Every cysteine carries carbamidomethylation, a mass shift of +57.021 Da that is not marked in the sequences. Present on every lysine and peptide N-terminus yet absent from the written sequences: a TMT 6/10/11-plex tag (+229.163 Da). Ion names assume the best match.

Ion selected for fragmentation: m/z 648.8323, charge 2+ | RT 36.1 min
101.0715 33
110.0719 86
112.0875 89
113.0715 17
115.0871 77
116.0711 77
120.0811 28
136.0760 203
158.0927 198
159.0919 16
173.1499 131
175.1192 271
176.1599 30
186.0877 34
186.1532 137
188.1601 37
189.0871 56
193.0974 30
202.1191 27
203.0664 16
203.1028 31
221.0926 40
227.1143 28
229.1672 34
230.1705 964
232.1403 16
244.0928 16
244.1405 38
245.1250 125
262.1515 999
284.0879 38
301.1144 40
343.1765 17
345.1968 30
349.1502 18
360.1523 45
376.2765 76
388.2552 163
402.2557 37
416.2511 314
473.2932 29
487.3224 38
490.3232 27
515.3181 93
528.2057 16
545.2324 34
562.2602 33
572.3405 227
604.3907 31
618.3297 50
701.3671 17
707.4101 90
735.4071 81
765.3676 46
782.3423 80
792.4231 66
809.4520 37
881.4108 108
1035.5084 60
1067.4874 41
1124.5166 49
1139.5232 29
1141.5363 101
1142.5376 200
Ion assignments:
mz,ion
175.1192,y(1) +R
262.1515,y(2) +S
562.2602,y(5) +GQD
782.3423,y(7) +GY
881.4108,y(8) +V
416.2511,b(1) +W
515.3181,b(2) +V
572.3405,b(3) +G
735.4071,b(4) +Y
792.4231,b(5) +G
1035.5084,b(7) +QD
158.0927,y(1)-NH3
244.1405,y(2)-H2O
245.1250,y(2)-NH3
360.1523,y(3)-NH3
545.2324,y(5)-NH3
388.2552,a(1)
487.3224,a(2)
707.4101,a(4)
186.0877,int GQ
193.0974,int GY-CO
203.0664,int DS
221.0926,int GY
244.0928,int QD
301.1144,int GQD
349.1502,int YGQ
101.0715,immonium Q
112.0875,immonium R-NH3
136.0760,immonium Y
159.0919,immonium W
230.1705,cleaved tag
Match: WVGYGQDSR
Probability correct: 99%
Also possible: none found
PTMs: only the fixed ones
Molecular formula: C55[13C]4H86N15[15N]O17
Calculated monoisotopic mass: 1295.6461 Da
Cleavages seen: 7 of 8
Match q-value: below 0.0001
Source protein: Beta-galactosidase (lacZ, P00722)
Residues: 159-167
Taxon: Escherichia coli
Neutral mass: 1295.650 Da
Order taken from the database: Q6-D7

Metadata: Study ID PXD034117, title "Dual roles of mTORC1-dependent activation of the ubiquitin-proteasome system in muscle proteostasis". The origin of the sample is Mus musculus. The sample: material: skeletal muscle. The digestion used trypsin. Acquisition instrument: Q Exactive HF.